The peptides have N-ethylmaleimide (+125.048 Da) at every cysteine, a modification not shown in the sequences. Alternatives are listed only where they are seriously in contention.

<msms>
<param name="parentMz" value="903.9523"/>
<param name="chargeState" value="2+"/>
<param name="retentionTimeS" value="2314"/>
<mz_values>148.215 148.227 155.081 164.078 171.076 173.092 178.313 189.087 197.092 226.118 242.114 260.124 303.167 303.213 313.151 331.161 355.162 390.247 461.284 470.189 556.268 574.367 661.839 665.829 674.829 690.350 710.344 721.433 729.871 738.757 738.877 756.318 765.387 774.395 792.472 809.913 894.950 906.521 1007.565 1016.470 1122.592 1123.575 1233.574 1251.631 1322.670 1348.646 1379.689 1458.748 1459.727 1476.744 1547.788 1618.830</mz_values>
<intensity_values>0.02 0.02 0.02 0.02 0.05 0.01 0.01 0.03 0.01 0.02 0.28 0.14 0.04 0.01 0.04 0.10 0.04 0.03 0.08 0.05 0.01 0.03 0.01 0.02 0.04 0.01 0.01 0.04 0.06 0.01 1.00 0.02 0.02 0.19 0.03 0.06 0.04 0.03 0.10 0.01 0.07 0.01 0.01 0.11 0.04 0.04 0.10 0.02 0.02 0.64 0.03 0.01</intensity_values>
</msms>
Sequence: STAAPGAEDTNAFIASRK (0.99)
Mods: none
Chemical formula: C76H123N23O28
Calculated monoisotopic mass: 1805.8908 Da
Backbone bonds with an ion: 15 of 17
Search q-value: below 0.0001
Precursor neutral mass: 1805.890 Da
Stretches of unproven order: S1-T2, R17-K18
Fragment matches:
- internal PG, 155.081
- b2-18, 171.076
- internal TA, 173.092
- b2, 189.087
- internal APG, 226.118
- b3-18, 242.114
- b3, 260.124
- a4, 303.167
- y2, 303.213
- b4-18, 313.151
- b4, 331.161
- internal PGAE, 355.162
- y3, 390.247
- y4, 461.284
- internal PGAED, 470.189
- b7, 556.268
- y5, 574.367
- y12^2, 661.839
- y13^2, 690.350
- y6, 721.433
- y14-18^2, 729.871
- y14^2, 738.877
- y15-18^2, 765.387
- y15^2, 774.395
- y7, 792.472
- y16^2, 809.913
- precursor-18^2, 894.950
- y8, 906.521
- y9, 1007.565
- y10, 1122.592
- y11, 1251.631
- y12, 1322.670
- y13, 1379.689
- y14-17, 1459.727
- y14, 1476.744
- y15, 1547.788
- y16, 1618.830

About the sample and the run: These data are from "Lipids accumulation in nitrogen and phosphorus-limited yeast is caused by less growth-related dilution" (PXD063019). The study covers Yarrowia lipolytica and Rhodotorula toruloides. The sample: strain: IFO0880; material: cells; method: label-free data-dependent acquisition, Orbitrap Fusion Lumos. Digest: trypsin. Fragmentation technique: HCD.